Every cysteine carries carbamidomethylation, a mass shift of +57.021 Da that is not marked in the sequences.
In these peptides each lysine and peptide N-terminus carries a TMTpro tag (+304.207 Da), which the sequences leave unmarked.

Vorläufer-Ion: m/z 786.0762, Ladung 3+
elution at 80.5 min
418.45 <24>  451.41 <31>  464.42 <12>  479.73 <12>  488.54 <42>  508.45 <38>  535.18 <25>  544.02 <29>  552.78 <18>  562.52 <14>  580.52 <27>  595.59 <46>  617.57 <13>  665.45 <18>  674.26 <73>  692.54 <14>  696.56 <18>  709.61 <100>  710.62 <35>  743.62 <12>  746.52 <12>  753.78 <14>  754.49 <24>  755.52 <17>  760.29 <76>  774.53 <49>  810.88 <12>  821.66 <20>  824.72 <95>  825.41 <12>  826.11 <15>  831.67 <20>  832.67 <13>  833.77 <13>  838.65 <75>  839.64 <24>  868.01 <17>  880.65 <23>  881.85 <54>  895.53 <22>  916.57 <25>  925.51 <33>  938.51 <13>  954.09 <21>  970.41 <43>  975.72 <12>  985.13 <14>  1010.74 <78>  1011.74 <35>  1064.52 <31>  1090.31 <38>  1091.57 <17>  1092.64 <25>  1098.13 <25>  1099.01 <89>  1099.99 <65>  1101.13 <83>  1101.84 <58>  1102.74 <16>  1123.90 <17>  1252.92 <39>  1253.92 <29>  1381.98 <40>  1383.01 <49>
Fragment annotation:
y1 +K 451.41
y2 +G 508.45
y3 +S 595.59
y4 +N 709.61
y5 +E 838.65
y6 +H 975.72
y9++ +IEE 674.26
y14++ 970.41
b1 +I 418.45
b5 895.53
b6 +D 1010.74
b7 +I 1123.90
b7++ 562.52
b8 +E 1252.92
b9 +E 1381.98
b10++ +H 760.29
b11++ +E 824.72
b12++ +N 881.85
y4-NH3 692.54
y5-NH3 821.66
y8++ or b3-H2O 617.57
y4 13C 710.62
y5 13C 839.64
b6 13C 1011.74
b8 13C 1253.92
Assignment: ICGFLDIEEHENSGK (0.99)
Mods: only the fixed ones
Molecular formula: C90[13C]14H164N22[15N]4O33S
Monoisotopic mass: 2355.2026 Da
Mass error: +1.8 ppm
Cleavages seen: 11 of 14
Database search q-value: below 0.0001
From protein: Pleckstrin homology domain-containing family A member 2 (PLEKHA2, Q9HB19)
Observed mass: 2355.207 Da
Residues the ladder does not order: C2-L5

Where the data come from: Organism(s): Homo sapiens. Conditions of this sample: strain: Ramos; material: cells. Digestion was done with trypsin. Peptides were fragmented with CID. Expect fragment mass errors of up to 0.5 m/z.